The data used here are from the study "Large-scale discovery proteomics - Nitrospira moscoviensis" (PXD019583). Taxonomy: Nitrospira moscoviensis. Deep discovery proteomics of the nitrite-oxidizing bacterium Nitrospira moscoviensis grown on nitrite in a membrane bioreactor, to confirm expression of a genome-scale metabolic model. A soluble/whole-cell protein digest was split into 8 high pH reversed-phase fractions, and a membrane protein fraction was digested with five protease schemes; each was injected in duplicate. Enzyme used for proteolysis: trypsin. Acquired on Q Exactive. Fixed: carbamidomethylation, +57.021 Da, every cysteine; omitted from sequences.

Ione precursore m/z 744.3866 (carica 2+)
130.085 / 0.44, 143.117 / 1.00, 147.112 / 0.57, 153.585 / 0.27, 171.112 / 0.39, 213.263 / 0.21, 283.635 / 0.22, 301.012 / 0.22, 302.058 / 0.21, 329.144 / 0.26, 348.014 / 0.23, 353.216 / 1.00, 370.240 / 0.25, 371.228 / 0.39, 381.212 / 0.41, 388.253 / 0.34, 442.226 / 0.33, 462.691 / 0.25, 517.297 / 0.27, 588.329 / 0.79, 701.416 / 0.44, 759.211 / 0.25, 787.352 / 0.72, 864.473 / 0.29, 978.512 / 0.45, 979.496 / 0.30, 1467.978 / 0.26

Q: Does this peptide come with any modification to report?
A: Yes, record cyclisation to pyroglutamate on the N-terminus.

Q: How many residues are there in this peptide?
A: Residue count: 13.

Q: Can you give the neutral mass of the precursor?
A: 1486.759 Da, calculated as (m/z − 1.00728) × 2.

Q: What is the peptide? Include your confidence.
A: [-17.0265]-QVGLENYLAEQIK
Certainty: near certain

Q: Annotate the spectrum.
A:
- y1-NH3, 130.085
- GL-CO internal, 143.117
- y1, 147.112
- GL internal, 171.112
- AEQ internal, 329.144
- a4, 353.216
- y3-H2O, 370.240
- y3-NH3, 371.228
- b4, 381.212
- y3, 388.253
- LAEQ internal, 442.226
- y4, 517.297
- y5, 588.329
- y6, 701.416
- b7, 787.352
- y7, 864.473
- y8, 978.512

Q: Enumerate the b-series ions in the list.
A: b4 and b7.

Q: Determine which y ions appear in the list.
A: y1, y3, y4, y5, y6, y7 and y8.

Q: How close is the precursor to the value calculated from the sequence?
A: Calculated m/z 744.3907 implies an error of -5.4 ppm.